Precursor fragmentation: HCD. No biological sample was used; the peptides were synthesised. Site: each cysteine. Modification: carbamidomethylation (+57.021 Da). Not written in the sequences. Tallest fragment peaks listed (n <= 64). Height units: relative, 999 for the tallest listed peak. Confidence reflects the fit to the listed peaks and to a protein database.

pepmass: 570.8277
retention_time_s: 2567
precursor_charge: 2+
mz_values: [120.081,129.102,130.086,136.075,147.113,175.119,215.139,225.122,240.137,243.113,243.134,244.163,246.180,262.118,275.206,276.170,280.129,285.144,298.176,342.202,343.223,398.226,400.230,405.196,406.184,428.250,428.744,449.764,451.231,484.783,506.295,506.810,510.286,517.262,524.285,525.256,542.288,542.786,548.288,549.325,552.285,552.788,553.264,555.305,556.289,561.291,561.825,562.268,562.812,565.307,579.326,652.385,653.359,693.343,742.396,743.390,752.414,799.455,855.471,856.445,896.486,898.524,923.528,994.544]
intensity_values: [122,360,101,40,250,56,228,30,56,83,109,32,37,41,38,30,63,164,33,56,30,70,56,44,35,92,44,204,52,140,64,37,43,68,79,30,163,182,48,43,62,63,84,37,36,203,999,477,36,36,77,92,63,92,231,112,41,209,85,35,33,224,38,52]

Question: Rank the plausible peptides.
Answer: EIVFKFMVK
Conf.: firm
Close rivals: none

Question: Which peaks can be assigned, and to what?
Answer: [(120.081, "imm F"), (129.102, "y1-H2O"), (130.086, "y1-NH3"), (147.113, "y1"), (215.139, "a2"), (225.122, "b2-H2O"), (243.134, "b2"), (246.180, "y2"), (276.170, "internal FK"), (342.202, "b3"), (400.230, "y6++"), (449.764, "y7++"), (524.285, "y4"), (561.825, "precursor-H2O++"), (652.385, "y5"), (799.455, "y6"), (898.524, "y7"), (994.544, "b8")]

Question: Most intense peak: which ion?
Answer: What appears at m/z 561.825 is precursor-H2O++, namely the whole peptide after loss of water.

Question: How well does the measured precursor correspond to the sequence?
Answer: The error is -0.4 ppm, given a calculated m/z of 570.8279.